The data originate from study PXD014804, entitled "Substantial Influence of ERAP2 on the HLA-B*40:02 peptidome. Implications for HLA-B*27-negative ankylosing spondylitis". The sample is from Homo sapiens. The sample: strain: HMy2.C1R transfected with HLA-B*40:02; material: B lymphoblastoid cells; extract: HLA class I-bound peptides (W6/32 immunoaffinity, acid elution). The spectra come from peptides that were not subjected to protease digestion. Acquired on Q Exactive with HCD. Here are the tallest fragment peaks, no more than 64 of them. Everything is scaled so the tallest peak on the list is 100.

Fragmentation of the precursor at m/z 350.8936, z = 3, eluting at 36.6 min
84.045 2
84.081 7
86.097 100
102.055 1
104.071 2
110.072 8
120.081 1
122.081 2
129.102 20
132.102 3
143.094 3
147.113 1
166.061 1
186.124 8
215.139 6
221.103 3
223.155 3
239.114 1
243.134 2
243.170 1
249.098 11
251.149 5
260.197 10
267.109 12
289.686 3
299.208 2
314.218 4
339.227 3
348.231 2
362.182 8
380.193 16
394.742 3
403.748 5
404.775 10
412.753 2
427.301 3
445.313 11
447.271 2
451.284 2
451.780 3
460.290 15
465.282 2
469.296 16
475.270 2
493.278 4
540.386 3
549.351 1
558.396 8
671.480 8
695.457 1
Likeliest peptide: IEHLIGKKL (confident, 99%)
Modifications: none; Calculated monoisotopic mass: 1049.6597 Da; Mass error: -0.7 ppm; Bond coverage: 7 of 8; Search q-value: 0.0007; Protein match: Probable ATP-dependent RNA helicase DDX47 (DDX47, Q9H0S4); Position in protein: 378-386; Taxon: Homo sapiens; Stretches of unproven order: G6-K7
Peak assignments: 86.097 -> immonium L/I | 469.296 -> y8++ | 380.193 -> b3 | 460.290 -> b8++ | 267.109 -> int(EH) | 249.098 -> int(EH-H2O) | 445.313 -> y4 | 404.775 -> y7++ | 260.197 -> y2 | 362.182 -> b3-H2O | 558.396 -> y5 | 186.124 -> int(GK) | 110.072 -> immonium H | 671.480 -> y6 | 84.081 -> immonium K-NH3 | 215.139 -> a2 | 251.149 -> int(HL) | 314.218 -> int(GKK) | 493.278 -> b4 | 223.155 -> int(HL-CO) | 132.102 -> y1 | 451.780 -> b8-NH3++ | 427.301 -> y4-H2O | 475.270 -> b4-H2O | 465.282 -> a4 | 299.208 -> int(IGK) | 243.134 -> b2 | 451.284 -> b8-H2O++ | 84.045 -> immonium E-H2O | 102.055 -> immonium E | 239.114 -> int(EH-CO) | 243.170 -> y2-NH3